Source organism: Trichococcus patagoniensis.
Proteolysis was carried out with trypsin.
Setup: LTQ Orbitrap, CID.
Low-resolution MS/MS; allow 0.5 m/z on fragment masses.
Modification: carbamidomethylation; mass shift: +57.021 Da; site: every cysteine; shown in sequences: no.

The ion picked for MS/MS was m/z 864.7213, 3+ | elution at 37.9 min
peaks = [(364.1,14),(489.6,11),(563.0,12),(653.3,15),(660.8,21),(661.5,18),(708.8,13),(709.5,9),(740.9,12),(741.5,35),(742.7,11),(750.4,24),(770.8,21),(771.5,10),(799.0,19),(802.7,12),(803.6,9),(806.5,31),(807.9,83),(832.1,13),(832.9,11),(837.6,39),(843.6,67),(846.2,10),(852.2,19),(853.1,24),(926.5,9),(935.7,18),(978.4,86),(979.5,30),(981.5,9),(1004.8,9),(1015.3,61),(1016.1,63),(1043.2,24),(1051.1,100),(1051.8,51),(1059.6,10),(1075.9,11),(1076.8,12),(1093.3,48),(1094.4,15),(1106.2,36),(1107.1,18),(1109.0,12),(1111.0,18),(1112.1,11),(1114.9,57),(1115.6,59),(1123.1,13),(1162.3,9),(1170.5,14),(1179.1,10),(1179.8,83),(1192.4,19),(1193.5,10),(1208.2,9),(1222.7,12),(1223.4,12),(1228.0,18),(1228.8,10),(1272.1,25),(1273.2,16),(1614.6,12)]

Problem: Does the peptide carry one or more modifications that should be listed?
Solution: Yes. Mods: oxidation on M1.

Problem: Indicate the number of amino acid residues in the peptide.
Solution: The peptide has 22 residues.

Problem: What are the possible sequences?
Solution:
1) M(+15.99)SEQACEEAGYKVDPEVSMIFR | confident

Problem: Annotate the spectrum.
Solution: 1051.1 = y18++; 978.4 = y8+; 807.9 = b14++; 1179.8 = y20++; 1015.3 = y17++; 1114.9 = y19++; 1093.3 = y9+; 806.5 = y14++; 979.5 = y8+ isotope; 1272.1 = b11+; 750.4 = b13++; 770.8 = y13++; 660.8 = y11++; 852.2 = b7+; 1192.4 = y10+; 935.7 = y16++; 1273.2 = b11+ isotope; 1094.4 = y9+ isotope; 653.3 = y5+; 364.1 = b3+; 1170.5 = y20-H2O++; 1223.4 = y21++; 563.0 = b5+; 1614.6 = b14+; 1193.5 = y10+ isotope; 1004.8 = b18-H2O++; 926.5 = y16-H2O++

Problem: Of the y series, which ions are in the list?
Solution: y5, y8, y9, y10, y11, y13, y14, y16, y17, y18, y19, y20 and y21.